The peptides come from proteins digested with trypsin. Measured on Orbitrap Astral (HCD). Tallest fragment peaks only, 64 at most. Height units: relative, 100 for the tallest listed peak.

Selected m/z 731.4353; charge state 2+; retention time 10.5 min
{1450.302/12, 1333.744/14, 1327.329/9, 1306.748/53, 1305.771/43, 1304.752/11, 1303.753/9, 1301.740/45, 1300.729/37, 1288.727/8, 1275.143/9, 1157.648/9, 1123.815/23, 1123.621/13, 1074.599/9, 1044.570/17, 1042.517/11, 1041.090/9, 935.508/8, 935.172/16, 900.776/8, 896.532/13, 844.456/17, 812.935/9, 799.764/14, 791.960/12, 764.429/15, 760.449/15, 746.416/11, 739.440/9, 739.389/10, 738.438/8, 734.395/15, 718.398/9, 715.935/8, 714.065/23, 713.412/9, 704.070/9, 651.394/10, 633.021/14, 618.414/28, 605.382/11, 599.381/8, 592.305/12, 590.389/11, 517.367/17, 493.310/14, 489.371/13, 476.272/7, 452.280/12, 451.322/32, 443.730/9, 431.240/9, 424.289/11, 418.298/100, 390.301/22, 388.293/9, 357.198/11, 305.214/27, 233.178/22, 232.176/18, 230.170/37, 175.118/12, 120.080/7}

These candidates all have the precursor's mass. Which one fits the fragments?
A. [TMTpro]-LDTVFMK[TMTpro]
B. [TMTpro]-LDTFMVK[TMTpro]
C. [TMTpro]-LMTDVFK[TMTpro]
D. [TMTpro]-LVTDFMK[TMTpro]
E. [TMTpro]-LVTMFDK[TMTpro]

Select E ([TMTpro]-LVTMFDK[TMTpro]). Matches among the b and y ions: 3 for A, 3 for B, 3 for C, 6 for D and 8 for E.

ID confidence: confident
Fragment ions: {"immonium F": 120.080, "whole tag": 305.214, "a(1)": 390.301, "b(1)": 418.298, "y(1)": 451.322, "a(2)": 489.371, "b(2)": 517.367, "b(3)": 618.414, "y(3)": 713.412, "y(4)": 844.456, "b(5)": 896.532, "y(6)": 1044.570}